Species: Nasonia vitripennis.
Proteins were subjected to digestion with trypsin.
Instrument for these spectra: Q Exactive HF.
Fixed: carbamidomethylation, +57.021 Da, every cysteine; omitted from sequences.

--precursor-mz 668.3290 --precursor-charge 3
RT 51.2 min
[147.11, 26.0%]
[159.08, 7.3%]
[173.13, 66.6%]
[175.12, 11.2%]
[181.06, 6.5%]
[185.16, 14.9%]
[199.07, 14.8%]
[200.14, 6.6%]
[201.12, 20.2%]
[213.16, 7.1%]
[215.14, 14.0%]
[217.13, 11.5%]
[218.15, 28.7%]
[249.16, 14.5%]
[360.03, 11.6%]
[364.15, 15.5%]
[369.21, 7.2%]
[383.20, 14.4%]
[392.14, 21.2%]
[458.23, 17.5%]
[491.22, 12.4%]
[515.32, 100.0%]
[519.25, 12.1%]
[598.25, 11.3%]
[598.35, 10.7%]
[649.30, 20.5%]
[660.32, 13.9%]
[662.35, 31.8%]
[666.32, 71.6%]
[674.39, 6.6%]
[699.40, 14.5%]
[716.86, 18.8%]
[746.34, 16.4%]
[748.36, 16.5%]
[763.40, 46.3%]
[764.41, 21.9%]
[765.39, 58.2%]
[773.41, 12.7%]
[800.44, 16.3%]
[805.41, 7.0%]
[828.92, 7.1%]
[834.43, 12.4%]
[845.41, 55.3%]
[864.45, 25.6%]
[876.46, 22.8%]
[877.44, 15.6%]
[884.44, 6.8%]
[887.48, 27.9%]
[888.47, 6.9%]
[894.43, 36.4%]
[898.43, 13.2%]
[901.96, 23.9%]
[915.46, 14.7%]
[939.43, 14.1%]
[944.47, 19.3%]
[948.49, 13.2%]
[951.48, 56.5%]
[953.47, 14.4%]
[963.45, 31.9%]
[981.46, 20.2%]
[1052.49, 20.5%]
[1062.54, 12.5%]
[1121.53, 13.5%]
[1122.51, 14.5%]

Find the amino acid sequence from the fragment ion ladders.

The precursor has m/z 668.3290 and charge 3+, which gives a neutral mass of 2001.965 Da.

y ladder as read from the C-terminus, with water plus a proton (19.018) as the base:
y1 147.11: +128.09 = K
y2 218.15: +71.04 = A
y ion 515.32: +297.17 = residues left unassigned
y ion 662.35: +147.03 = M(+15.99)
y ion 763.40: +101.05 = T
y ion 864.45: +101.05 = T
y ion 951.48: +87.03 = S
Going from the last y ion to the whole peptide (MH+): 1051.49 = residues left unassigned

b ladder from the N-terminus, baseline proton = 1.007:
b ion 519.25: +518.24 = residues left unassigned
b ion 666.32: +147.07 = F
b ion 765.39: +99.07 = V
b ion 894.43: +129.04 = E
b ion 981.46: +87.03 = S
b ion 1052.49: +71.03 = A

Sequence with mass gaps: [gap 518.24]FVESASTTM[Oxidation][gap 297.17]AK.

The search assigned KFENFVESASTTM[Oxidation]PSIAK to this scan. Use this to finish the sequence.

518.24 = KFEN (calculated 518.249)
297.17 = PSI (calculated 297.169)
Total: 2001.972 Da calculated, 2001.965 Da from the precursor.

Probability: 99%
Assigned peaks: y1 147.11, y2 218.15, y5 515.32, y6 662.35, y7 763.40, y8 864.45, y9 951.48, b4 519.25, b5 666.32, b6 765.39, b6^2 383.20, b7 894.43, b8 981.46, b9 1052.49, y2-H2O 200.14, y2-NH3 201.12, y5-H2O^2 249.16, y6-CH4SO 598.35, y7-CH4SO 699.40, y8-CH4SO 800.44, y9-CH4SO 887.48, y13-H2O^2 660.32, b5-NH3 649.30, b6-NH3 748.36, b8-H2O 963.45, b10-H2O 1121.53, b10-NH3 1122.51, a8 953.47, internal SA 159.08, internal PSIA 369.21